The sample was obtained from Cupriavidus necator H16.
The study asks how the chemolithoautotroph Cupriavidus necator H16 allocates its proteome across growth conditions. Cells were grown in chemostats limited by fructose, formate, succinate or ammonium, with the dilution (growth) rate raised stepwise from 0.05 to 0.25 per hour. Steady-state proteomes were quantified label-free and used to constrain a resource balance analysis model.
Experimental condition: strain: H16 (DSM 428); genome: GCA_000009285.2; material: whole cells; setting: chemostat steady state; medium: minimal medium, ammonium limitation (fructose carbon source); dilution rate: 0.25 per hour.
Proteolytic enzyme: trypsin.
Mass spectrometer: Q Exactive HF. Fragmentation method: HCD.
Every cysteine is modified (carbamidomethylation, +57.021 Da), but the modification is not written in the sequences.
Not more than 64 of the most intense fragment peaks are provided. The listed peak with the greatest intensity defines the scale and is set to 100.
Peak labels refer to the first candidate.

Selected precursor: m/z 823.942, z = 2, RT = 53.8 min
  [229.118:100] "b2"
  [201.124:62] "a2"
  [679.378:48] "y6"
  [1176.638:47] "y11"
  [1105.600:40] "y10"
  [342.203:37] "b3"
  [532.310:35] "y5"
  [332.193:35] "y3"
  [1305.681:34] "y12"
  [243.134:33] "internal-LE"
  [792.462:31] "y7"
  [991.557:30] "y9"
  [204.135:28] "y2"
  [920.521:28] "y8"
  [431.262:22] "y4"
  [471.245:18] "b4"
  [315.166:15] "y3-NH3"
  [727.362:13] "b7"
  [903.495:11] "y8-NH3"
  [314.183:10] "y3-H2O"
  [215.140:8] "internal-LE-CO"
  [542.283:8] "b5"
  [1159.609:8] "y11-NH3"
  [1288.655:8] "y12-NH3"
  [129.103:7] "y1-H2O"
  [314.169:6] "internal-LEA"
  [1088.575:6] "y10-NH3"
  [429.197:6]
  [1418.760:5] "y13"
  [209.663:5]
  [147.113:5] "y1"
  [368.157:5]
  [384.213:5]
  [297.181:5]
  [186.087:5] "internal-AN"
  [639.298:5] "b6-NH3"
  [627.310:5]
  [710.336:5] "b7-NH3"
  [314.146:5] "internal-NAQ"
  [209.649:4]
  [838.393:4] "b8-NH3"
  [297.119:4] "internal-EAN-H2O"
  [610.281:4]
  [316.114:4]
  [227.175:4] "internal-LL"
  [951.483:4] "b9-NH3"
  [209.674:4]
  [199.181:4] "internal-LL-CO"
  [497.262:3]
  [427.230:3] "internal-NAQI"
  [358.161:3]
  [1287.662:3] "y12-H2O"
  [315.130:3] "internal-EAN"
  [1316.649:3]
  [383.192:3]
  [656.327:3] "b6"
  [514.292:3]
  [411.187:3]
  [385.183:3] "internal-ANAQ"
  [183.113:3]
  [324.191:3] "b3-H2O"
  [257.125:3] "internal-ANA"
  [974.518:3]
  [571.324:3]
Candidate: DLLEANAQIFTVQGK
Probability: 99%
Matched intensity: 91% | Bond coverage: 13 of 14 | Organism: Cupriavidus necator | Order not shown by the fragments: D1-L2